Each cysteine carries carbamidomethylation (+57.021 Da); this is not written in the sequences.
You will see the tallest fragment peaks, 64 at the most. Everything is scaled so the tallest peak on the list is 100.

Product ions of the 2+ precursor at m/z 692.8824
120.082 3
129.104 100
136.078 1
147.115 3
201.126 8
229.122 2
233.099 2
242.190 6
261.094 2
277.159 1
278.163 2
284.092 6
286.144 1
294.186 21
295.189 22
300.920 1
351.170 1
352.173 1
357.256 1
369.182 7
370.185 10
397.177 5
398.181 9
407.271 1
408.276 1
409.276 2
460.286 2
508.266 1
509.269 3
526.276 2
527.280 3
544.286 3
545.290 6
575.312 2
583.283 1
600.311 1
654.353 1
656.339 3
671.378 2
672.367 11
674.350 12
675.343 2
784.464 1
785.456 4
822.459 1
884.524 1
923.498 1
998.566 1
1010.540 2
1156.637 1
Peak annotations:
y1+: 147.115
y4+: 460.286
y5+: 575.312
y6+: 672.367
y7+: 785.456
y8+: 884.524
y9+: 998.566
y11+: 1156.637
b2+: 229.122
b3+: 286.144
b6+: 600.311
y1-H2O+: 129.104
y2-H2O+: 242.190
y6-H2O+: 654.353
b4-H2O+: 369.182
b6-NH3+: 583.283
a2+: 201.126
Best match: DIGTNVLPN[+0.9840]AELK - 90%
Modifications: deamidation on N9
Elemental formula: C60H101N15O22
Precursor mass error: +18.5 ppm
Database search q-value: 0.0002
Residues the ladder does not order: D1-I2, A10-L12

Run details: Recorded for this sample: material: bacterial cells; medium: meat simulation medium; time: exponential growth phase. Proteolytic enzyme: trypsin. Which instrument and fragmentation? Q Exactive HF-X and HCD.